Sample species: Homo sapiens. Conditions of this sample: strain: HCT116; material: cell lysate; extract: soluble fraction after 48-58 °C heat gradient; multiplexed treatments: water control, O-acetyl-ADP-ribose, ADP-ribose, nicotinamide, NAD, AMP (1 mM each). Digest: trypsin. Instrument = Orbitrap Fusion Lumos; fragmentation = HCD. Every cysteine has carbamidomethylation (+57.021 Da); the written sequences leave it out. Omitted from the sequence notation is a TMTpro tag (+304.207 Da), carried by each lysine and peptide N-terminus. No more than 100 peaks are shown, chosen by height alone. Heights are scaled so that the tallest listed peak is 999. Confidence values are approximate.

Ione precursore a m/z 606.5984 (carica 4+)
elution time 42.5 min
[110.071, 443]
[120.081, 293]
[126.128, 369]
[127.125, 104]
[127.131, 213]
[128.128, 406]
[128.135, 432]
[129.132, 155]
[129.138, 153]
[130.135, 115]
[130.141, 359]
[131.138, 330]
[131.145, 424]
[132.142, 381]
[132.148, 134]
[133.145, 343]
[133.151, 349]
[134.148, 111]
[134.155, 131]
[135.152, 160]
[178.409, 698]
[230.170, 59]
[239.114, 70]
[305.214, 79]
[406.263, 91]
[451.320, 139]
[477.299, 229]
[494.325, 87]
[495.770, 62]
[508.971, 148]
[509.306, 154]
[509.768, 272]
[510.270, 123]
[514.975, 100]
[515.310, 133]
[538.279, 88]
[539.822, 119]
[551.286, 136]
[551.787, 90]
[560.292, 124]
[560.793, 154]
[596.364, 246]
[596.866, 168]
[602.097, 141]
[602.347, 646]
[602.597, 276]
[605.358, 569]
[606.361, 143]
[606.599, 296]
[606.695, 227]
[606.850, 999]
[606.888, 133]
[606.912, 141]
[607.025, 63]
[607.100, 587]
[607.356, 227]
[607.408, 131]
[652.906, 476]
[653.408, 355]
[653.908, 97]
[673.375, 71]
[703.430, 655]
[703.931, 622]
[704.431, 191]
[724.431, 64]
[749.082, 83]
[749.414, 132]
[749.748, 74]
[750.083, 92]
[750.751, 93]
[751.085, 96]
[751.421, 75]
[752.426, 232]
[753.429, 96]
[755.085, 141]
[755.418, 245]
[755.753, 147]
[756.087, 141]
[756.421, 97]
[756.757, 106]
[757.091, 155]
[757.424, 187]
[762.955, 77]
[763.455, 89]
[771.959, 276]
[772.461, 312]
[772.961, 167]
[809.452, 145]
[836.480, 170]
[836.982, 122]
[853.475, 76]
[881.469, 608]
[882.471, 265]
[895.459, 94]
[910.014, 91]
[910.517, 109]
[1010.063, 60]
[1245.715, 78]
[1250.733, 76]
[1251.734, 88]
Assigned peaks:
y1 +K: 451.320
y4 +PTC: 809.452
y6++ +LR: 539.822
y7++ +L: 596.364
y8++ +I: 652.906
y9++ +T: 703.430
y10++ +H: 771.959
y10+++: 514.975
y11++ +E: 836.480
y12++ +F: 910.014
b1 +T: 406.263
b2 +A: 477.299
b4 +QF: 752.426
b5 +E: 881.469
b6++ +H: 509.768
b7++ +T: 560.292
b9++ +IL: 673.375
y10-H2O++: 762.955
b7-H2O++: 551.286
a4: 724.431
a5: 853.475
parent-H2O++++: 602.097
parent-NH3++++: 602.347
parent++++: 606.599
int. HT: 239.114
immonium H: 110.071
immonium F: 120.081
tag ion: 305.214
reporter ion: 126.128
reporter ion: 127.125
reporter ion: 127.131
reporter ion: 128.128
reporter ion: 128.135
reporter ion: 129.132
reporter ion: 129.138
reporter ion: 130.135
reporter ion: 130.141
reporter ion: 131.138
reporter ion: 131.145
reporter ion: 132.142
reporter ion: 132.148
reporter ion: 133.145
reporter ion: 133.151
reporter ion: 134.148
reporter ion: 134.155
reporter ion: 135.152
b6++ iso1: 510.270
y10+++ iso1: 515.310
b7-H2O++ iso1: 551.787
b7++ iso1: 560.793
y7++ iso1: 596.866
parent-NH3++++ iso1: 602.597
y8++ iso1: 653.408
y8++ iso2: 653.908
y9++ iso1: 703.931
y9++ iso2: 704.431
b4 iso1: 753.429
y10-H2O++ iso1: 763.455
y10++ iso1: 772.461
y10++ iso2: 772.961
y11++ iso1: 836.982
b5 iso1: 882.471
y12++ iso1: 910.517
Best candidate: TAQFEHTILLRPTCK [99%]
Mods: only the fixed ones
Calculated monoisotopic mass: 2422.3652 Da
Precursor mass error: -0.3 ppm
Explained intensity: 68%
Bond coverage: 11 of 14
From protein: Methionine aminopeptidase 2 (METAP2, P50579)
Residues: 455-469
Taxon: Homo sapiens
Measured neutral mass: 2422.364 Da
Peptide ends: one end was not made by the enzyme